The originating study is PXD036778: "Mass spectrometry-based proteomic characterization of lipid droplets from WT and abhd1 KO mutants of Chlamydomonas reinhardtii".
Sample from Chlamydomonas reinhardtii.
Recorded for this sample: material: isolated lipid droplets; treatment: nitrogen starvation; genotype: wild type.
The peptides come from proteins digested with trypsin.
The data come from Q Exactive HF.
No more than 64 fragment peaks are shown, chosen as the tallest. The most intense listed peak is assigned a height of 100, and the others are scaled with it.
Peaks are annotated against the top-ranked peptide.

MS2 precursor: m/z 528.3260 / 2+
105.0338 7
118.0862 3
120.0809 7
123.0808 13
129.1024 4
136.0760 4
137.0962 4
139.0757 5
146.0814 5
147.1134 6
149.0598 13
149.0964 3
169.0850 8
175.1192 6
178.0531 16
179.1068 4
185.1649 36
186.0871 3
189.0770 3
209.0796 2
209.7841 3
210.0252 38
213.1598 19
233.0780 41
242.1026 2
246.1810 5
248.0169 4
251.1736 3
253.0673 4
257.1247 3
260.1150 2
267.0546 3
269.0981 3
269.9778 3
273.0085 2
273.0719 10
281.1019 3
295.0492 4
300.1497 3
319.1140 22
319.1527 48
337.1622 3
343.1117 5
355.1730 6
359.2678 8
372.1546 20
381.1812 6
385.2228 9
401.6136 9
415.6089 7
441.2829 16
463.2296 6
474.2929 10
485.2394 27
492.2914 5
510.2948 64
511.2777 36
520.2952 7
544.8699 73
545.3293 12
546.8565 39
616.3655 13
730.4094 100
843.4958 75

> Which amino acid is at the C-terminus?
The residue is lysine (K).

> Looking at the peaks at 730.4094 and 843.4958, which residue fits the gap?
Difference 113.0864, in line with leucine or isoleucine (L/I) (residue mass 113.0841).

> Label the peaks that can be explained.
y1: 147.11
y2: 246.18
y3: 359.27
y4: 474.29
y5: 545.33
y6: 616.37
y7: 730.41
y8: 843.50
b2: 213.16
y1-H2O: 129.10
a2: 185.16
NAA internal: 257.12
NAAD internal: 372.15

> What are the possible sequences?
VLINAADLVK [confident, 99%]